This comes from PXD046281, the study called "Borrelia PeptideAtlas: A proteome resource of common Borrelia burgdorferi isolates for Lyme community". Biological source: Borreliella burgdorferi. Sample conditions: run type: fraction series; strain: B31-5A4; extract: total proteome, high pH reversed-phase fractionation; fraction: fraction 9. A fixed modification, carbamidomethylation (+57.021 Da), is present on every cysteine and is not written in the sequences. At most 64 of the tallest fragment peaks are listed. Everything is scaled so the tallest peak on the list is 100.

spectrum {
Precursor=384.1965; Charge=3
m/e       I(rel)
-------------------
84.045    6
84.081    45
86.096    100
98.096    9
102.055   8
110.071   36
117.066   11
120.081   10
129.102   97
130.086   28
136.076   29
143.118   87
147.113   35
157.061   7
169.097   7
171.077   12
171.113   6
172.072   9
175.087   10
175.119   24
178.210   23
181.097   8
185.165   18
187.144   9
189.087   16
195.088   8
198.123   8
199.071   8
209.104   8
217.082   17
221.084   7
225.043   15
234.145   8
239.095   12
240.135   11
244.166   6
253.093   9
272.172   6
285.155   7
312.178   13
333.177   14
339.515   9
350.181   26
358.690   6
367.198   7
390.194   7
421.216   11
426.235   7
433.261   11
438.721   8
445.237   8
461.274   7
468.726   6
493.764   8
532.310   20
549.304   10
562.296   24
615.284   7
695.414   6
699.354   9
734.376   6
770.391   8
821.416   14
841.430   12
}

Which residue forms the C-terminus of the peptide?
Lysine, K.

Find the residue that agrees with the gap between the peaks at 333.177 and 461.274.
The two peaks differ by 128.097; this matches lysine (K), residue mass 128.095.

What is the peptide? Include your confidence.
ITDSW[Oxidation]AKGEK [0.99]

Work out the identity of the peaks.
86.096 (immonium L/I) | 129.102 (y1-H2O) | 84.081 (immonium K-NH3) | 147.113 (y1) | 130.086 (y1-NH3) | 532.310 (y5) | 333.177 (y3) | 821.416 (y7) | 187.144 (a2) | 102.055 (immonium E) | 461.274 (y4) | 358.690 (y6-H2O^2+) | 468.726 (y8^2+) | 84.045 (immonium E-H2O)

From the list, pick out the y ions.
y1, y3, y4, y5, y7 and y8.

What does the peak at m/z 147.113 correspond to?
m/z 147.113, ion y1, the last residue (K), charge 1+.

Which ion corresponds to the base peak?
Ion: immonium L/I. m/z: 86.096. Corresponds to the immonium ion of leucine or isoleucine.

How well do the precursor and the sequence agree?
The m/z calculates to 384.1961, so the error is +0.9 ppm.